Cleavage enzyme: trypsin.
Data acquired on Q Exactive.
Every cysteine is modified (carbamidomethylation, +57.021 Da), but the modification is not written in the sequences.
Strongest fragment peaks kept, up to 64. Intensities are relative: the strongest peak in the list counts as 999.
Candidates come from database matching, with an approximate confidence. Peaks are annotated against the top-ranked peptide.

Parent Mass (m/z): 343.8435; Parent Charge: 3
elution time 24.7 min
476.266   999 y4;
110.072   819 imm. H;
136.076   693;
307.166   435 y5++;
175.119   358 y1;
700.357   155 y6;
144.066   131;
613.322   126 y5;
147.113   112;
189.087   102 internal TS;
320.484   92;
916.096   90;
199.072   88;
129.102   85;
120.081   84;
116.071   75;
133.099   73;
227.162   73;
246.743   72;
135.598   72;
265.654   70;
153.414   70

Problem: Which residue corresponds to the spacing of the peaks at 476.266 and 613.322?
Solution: It works out to 137.056, which fits histidine (H) (residue mass 137.059).

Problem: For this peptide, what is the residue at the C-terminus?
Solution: Arginine, symbol R.

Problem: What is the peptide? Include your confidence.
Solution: {"LDTSHGMIR": "99%"}

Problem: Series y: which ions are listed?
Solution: y1, y4, y5 and y6.

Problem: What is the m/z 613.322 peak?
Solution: The m/z 613.322 peak is y5, meaning the last 5 residues (HGMIR), charge 1+.